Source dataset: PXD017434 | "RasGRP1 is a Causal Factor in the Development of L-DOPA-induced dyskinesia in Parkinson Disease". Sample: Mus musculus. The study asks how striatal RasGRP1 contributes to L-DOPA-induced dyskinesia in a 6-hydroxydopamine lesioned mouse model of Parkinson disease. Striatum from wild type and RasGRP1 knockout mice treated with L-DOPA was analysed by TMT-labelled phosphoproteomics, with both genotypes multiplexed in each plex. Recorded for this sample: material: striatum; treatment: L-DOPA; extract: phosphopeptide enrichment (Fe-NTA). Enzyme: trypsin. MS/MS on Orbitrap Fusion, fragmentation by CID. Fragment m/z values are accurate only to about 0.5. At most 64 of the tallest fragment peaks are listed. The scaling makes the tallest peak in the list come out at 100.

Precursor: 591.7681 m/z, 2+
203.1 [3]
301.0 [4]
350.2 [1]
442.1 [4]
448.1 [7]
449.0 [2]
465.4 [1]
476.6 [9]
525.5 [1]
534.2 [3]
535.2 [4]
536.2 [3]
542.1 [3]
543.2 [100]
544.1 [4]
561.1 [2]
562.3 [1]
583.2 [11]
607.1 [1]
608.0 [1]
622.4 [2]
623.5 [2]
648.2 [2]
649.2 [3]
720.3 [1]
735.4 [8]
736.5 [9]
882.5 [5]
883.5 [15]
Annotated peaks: 301.0 (y2 +S[Phospho]D) | 448.1 (y3 +F) | 561.1 (y4 +L) | 648.2 (y5 +S) | 535.2 (b3 +[TMT6plex]-SFA) | 622.4 (b4 +S) | 735.4 (b5 +L) | 882.5 (b6 +F) | 203.1 (y2-H3PO4) | 350.2 (y3-H3PO4) | 543.2 (prec-H3PO4^2+) | 449.0 (y3 M+1)
Ranked matches: {"[TMT6plex]-SFASLFS[Phospho]D": "99%"}
Modified residues: a TMT 6/10/11-plex tag on the N-terminus and phosphorylation on S7
Mass error: +0.7 ppm
Intensity explained: 66%
Cleavages seen: 4 of 7
Residues whose order the peaks leave open: S1-A3, S7-D8